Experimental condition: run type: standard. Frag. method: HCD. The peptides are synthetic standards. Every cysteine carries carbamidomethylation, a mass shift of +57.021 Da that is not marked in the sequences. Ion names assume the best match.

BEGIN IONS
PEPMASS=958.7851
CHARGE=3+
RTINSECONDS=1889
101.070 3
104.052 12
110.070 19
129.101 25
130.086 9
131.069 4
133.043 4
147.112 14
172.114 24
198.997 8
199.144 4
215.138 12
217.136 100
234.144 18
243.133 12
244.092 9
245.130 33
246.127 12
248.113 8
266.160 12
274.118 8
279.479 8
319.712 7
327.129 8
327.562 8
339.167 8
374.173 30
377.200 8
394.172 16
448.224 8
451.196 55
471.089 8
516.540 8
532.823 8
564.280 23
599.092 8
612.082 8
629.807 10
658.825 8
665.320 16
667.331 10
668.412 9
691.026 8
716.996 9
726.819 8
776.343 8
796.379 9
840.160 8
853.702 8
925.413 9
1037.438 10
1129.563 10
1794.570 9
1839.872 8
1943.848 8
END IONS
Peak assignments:
mz,ion
147.112,y1 +K
234.144,y2 +S
394.172,y3 +C
451.196,y4 +G
564.280,y5 +I
665.320,y6 +T
1037.438,y9 +ENE
245.130,b2 +MI
374.173,b3 +E
129.101,y1-H2O
130.086,y1-NH3
217.136,a2
215.138,int. TI
243.133,int. IE
244.092,int. EN
246.127,int. CL-CO
266.160,int. HK
274.118,int. CL
101.070,imm Q
104.052,imm M
110.070,imm H
133.043,imm C(cam)
Putative peptide: MIEVQHKQCLEEAQLENETIGCSK, probability 0.90
Matched intensity: 61%
Cleavages seen: 9 of 23
Precursor neutral mass: 2873.333 Da
Residues whose order the peaks leave open: M1-I2, V4-L15, E16-E18